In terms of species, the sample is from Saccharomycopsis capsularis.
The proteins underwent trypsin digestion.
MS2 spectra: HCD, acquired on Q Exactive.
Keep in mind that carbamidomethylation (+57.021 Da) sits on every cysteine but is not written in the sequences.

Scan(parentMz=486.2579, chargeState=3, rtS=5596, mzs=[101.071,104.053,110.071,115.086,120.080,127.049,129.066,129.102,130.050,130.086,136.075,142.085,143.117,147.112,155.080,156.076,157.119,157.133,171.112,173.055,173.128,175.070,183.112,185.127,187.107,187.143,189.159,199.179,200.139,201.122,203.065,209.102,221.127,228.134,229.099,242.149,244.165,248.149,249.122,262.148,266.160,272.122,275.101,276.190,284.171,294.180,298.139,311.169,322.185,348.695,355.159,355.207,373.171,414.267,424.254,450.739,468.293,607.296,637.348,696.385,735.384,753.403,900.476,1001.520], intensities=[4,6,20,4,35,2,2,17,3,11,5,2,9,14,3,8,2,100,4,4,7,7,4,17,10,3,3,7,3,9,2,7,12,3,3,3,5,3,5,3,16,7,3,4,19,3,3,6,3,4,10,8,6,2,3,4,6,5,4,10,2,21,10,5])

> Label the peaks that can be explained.
147.112 -> y1 | 284.171 -> y2 | 355.207 -> y3 | 468.293 -> y4 | 696.385 -> y6 | 348.695 -> y6++ | 753.403 -> y7 | 900.476 -> y8 | 450.739 -> y8++ | 1001.520 -> y9 | 185.127 -> b2 | 242.149 -> b3 | 129.102 -> y1-H2O | 130.086 -> y1-NH3 | 266.160 -> y2-H2O | 157.133 -> a2 | 143.117 -> internal-IG-CO | 155.080 -> internal-GP | 171.112 -> internal-IG | 173.055 -> internal-GD | 173.128 -> internal-VT-CO | 183.112 -> internal-VT-H2O | 201.122 -> internal-VT | 209.102 -> internal-AH | 221.127 -> internal-TF-CO | 229.099 -> internal-PM | 249.122 -> internal-TF | 272.122 -> internal-GDV | 322.185 -> internal-LAH | 373.171 -> internal-GDVT | 104.053 -> Imm-M | 110.071 -> Imm-H | 120.080 -> Imm-F

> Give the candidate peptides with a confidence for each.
{"AIGDVTFGPMLAHK": 0.99}

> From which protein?
Dihydrolipoyl dehydrogenase (DASC09_015950, A0AAV5QH61, Saccharomycopsis crataegensis), residues 338 to 351.

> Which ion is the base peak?
The ion observed at m/z 157.133 is a2. It represents the first 2 residues (AI), charge 1+, minus CO.